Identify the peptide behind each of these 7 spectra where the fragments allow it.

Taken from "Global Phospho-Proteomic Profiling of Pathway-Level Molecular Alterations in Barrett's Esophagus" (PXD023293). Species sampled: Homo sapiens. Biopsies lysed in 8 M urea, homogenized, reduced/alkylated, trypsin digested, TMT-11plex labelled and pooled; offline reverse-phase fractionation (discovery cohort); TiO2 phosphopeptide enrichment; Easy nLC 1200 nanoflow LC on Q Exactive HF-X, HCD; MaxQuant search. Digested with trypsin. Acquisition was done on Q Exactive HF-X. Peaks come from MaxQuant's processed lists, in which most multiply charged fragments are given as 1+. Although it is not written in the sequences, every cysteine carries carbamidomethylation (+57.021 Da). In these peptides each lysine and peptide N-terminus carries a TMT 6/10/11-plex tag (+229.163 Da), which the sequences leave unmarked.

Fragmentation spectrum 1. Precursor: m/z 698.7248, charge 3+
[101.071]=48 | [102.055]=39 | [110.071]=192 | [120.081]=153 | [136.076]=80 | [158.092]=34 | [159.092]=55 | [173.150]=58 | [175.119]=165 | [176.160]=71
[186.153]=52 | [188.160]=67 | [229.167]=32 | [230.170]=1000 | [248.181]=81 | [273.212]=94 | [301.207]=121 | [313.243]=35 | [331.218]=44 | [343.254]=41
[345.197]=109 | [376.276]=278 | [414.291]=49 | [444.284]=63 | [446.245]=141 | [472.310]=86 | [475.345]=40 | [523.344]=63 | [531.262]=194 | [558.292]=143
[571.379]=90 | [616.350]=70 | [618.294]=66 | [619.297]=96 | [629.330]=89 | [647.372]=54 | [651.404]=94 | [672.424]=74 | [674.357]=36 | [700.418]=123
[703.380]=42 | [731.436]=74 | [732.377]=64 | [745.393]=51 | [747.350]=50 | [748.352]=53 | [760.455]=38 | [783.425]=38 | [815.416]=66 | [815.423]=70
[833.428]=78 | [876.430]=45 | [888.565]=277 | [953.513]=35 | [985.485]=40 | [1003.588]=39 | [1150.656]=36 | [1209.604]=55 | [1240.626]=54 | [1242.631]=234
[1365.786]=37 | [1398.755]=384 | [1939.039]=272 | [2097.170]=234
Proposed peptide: DADSITLFDVQQKR [90%]
Monoisotopic mass: 2093.1523 Da
Error: +0.1 ppm
Explained peaks:
y1	175.119
y5^2+	444.284
b1	345.197
b3	531.262
b4	618.294
y1-NH3	158.092
Q immonium	101.071
F immonium	120.081
cleaved tag	230.170

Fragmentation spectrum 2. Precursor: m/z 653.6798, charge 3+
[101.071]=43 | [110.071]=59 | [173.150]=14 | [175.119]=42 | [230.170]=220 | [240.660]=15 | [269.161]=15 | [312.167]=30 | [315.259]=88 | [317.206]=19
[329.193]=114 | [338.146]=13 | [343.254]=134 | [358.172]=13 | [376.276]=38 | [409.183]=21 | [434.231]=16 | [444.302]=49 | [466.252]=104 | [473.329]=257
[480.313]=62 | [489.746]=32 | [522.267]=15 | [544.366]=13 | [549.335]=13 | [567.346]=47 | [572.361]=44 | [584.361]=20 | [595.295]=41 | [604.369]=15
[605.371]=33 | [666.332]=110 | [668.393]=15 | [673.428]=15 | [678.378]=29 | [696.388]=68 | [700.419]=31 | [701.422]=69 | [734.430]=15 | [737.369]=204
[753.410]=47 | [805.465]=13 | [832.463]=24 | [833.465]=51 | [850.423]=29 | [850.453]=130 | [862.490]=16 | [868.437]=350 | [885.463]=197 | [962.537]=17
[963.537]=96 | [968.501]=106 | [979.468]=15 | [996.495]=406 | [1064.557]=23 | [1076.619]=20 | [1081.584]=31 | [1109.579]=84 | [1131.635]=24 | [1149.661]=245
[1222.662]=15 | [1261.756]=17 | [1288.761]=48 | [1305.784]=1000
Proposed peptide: LHSEGDQLLAAEHPGR [99%]
Monoisotopic mass: 1958.0173 Da
Error: +0.1 ppm
Explained peaks:
y1	175.119
y3	329.193
y4	466.252
y5	595.295
y6	666.332
y7	737.369
y8	850.453
y9	963.537
b1	343.254
b2	480.313
b2^2+	240.660
b3	567.346
b4	696.388
b5	753.410
b6	868.437
b7	996.495
b8	1109.579
b9	1222.662
y3-NH3	312.167
b3-H2O	549.335
b4-H2O	678.378
b6-H2O	850.423
b7-NH3	979.468
b7-H2O^2+	489.746
a1	315.259
a4	668.393
a7	968.501
a8	1081.584
internal AEH	338.146
internal AAEH	409.183
Q immonium	101.071
H immonium	110.071
cleaved tag	230.170

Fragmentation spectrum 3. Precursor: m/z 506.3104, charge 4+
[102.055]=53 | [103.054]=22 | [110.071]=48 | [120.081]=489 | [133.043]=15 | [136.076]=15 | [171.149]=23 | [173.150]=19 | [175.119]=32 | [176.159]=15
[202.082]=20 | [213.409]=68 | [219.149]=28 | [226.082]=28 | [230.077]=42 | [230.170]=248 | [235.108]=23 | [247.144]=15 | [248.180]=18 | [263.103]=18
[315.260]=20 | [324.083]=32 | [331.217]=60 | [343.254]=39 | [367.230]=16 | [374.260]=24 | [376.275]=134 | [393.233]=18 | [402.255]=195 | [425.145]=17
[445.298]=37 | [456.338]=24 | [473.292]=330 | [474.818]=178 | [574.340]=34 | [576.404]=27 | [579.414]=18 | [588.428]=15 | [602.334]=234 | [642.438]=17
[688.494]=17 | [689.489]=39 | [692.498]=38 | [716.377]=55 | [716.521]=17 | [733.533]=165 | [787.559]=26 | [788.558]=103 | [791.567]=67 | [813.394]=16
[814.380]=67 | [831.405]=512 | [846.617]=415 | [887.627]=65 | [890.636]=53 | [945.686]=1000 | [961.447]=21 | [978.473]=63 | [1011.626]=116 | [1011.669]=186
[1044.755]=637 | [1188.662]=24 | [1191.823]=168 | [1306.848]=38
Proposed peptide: TAAENDFVVLKK [99%]
Monoisotopic mass: 2021.2130 Da
Error: -0.2 ppm
Explained peaks:
y1	376.275
y2	733.533
y3	846.617
y4	945.686
y5	1044.755
y6	1191.823
y7	1306.848
b1	331.217
b2	402.255
b3	473.292
b4	602.334
b5	716.377
b6	831.405
b7	978.473
b6-H2O	813.394
b6-NH3	814.380
b7-NH3	961.447
a2	374.260
a3	445.298
a4	574.340
internal ND-CO	202.082
internal FV-CO	219.149
internal ND	230.077
internal DF-CO	235.108
internal FV	247.144
internal DF	263.103
E immonium	102.055
F immonium	120.081
cleaved tag	230.170

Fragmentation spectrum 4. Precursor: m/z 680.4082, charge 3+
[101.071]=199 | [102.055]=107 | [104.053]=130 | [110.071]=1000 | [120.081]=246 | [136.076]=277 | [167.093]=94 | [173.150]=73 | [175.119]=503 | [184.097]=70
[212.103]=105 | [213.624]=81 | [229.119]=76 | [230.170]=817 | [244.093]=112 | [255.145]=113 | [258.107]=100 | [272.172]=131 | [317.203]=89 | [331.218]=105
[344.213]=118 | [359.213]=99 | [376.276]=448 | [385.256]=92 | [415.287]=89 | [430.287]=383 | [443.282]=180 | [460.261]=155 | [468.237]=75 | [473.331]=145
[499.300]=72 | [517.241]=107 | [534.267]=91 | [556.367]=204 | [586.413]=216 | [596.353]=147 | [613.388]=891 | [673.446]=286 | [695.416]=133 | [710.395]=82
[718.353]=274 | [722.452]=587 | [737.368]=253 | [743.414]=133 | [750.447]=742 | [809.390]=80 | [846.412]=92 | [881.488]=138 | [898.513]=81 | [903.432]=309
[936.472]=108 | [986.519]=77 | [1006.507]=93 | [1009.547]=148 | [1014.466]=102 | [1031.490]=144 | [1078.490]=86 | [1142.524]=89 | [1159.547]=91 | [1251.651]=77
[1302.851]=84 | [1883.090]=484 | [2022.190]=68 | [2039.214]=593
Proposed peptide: TYQDIQNTIKK [65%]; ETKSNSFISIPK at M+1 [10%]
The evidence is split between these peptides.
Explained peaks under the best match:
y1	376.276
y7	1302.851
b1	331.218
b4	737.368
prec	2039.214
Q immonium	101.071
Y immonium	136.076
cleaved tag	230.170

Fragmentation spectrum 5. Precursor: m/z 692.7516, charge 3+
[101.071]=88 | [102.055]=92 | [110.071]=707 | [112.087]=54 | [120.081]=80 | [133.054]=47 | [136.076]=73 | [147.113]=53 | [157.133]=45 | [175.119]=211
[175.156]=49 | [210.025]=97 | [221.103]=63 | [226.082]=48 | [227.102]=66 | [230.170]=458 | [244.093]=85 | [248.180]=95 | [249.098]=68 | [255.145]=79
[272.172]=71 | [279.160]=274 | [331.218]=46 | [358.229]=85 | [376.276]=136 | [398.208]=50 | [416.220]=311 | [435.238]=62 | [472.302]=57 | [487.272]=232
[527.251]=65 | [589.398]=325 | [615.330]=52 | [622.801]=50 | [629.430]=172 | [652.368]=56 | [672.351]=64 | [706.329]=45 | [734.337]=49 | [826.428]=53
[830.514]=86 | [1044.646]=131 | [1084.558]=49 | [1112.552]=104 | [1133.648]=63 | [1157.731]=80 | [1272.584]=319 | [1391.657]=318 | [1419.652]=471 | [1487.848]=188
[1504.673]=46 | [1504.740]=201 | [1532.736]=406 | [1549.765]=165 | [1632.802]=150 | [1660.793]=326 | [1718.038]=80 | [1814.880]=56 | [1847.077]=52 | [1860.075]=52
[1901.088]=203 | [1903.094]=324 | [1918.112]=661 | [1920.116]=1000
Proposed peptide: ENKITITNDKGR [90%]
Monoisotopic mass: 2075.2307 Da
Error: +1.1 ppm
Explained peaks:
y1	175.119
y3	589.398
y8	1133.648
y11	1718.038
b3	830.514
b4^2+	472.302
b5	1044.646
b6	1157.731
b9	1487.848
a1	331.218
E immonium	102.055
R-NH3 immonium	112.087
cleaved tag	230.170

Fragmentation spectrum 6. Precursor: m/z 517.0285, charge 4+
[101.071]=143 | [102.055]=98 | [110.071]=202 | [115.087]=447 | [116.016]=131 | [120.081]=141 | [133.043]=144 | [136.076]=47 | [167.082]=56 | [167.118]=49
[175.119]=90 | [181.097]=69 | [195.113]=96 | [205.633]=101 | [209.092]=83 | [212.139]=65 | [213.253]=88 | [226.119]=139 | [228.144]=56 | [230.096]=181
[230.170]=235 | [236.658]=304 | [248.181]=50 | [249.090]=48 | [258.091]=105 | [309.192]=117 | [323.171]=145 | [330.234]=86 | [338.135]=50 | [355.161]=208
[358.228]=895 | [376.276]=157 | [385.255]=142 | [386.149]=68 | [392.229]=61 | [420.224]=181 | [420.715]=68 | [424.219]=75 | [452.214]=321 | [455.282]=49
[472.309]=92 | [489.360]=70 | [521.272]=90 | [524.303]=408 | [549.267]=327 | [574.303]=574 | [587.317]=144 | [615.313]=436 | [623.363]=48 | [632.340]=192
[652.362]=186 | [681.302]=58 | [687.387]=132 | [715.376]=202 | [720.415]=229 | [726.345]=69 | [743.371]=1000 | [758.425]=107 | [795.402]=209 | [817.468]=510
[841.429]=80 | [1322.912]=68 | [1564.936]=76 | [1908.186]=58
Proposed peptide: AASDIAM[+15.9949]TELPPTHPIR [99%]
Monoisotopic mass: 2064.0877 Da
Error: -1.3 ppm
Explained peaks:
y1	175.119
y3	385.255
y5	623.363
y6	720.415
y7	817.468
y15^4+	424.219
b4	574.303
b5	687.387
b6	758.425
y14-NH3^2+	795.402
E immonium	102.055
H immonium	110.071
cleaved tag	230.170

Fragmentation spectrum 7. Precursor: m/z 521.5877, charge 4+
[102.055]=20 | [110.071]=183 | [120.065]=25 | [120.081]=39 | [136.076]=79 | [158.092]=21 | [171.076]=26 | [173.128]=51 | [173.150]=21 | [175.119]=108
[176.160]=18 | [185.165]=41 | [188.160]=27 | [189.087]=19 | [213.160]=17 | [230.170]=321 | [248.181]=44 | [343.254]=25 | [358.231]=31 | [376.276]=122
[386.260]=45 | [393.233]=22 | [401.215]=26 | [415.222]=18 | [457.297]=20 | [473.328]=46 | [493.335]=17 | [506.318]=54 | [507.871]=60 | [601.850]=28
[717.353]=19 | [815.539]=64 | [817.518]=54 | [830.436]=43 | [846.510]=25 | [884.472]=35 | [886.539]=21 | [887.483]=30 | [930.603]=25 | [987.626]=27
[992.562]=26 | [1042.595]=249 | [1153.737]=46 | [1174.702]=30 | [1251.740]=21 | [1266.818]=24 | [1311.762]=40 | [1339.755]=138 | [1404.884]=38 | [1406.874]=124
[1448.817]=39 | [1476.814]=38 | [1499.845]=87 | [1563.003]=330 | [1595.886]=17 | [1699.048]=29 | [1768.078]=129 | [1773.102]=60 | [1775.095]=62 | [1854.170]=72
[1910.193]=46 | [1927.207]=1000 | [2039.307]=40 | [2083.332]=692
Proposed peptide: TKELGYTVKK [90%]
Monoisotopic mass: 2082.3224 Da
Error: -0.3 ppm
Explained peaks:
y1	376.276
y6	1153.737
y7	1266.818
b3	817.518
b4	930.603
b5	987.626
b7	1251.740
b4-NH3^2+	457.297
prec	2083.332
E immonium	102.055
Y immonium	136.076
cleaved tag	230.170